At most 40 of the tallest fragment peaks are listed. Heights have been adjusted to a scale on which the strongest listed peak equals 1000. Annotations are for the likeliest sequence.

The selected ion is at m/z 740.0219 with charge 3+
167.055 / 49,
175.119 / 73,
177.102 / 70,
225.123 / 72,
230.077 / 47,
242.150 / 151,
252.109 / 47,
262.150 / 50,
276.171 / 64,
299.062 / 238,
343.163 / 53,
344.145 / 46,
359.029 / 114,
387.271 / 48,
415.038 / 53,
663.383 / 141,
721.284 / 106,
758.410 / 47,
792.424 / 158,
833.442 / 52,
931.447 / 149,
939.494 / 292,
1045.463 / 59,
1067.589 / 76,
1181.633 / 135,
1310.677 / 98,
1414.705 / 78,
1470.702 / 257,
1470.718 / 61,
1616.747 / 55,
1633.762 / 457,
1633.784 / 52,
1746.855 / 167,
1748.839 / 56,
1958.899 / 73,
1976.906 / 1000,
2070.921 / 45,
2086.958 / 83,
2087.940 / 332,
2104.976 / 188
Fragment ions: 175.119 is y1; 225.123 is b2-NH3; 242.150 is b2; 276.171 is internal-KF; 344.145 is internal-N[Deamidated]DI; 387.271 is y3; 663.383 is y5; 792.424 is y6; 931.447 is y14^2; 939.494 is y7; 1067.589 is y8; 1181.633 is y9; 1310.677 is y10; 1470.702 is y11; 1616.747 is y12-NH3; 1633.762 is y12; 1746.855 is y13; 1958.899 is y15-H2O; 1976.906 is y15; 2086.958 is y16-H2O; 2087.940 is y16-NH3; 2104.976 is y16
Interpretation: IQN[Deamidated]DIYC[Carbamidomethyl]ENKFEFELVR 90%; alternatively IQNDIYC[Carbamidomethyl]ENKFEFELVR with an M+1 precursor 5%
Modified residues: deamidation on N3 and carbamidomethylation on C7
Monoisotopic mass: 2217.0412 Da
Precursor mass error: +1.2 ppm
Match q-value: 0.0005
Organism: Flavobacterium johnsoniae
Order taken from the database: F13-E14, L15-V16

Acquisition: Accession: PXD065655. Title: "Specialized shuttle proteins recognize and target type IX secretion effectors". The material is from Flavobacterium johnsoniae. Sample details: strain: CJ1827 (streptomycin-resistant derivative of ATCC 17061); material: cell lysate; medium: Casitone Yeast Extract (CYE); extract: anti-GFP co-immunoprecipitation after DSSO cross-linking. Proteolytic enzyme: trypsin. MS used: Q Exactive Plus. Where isotope peaks gave a fragment's charge, it was converted to its singly charged m/z.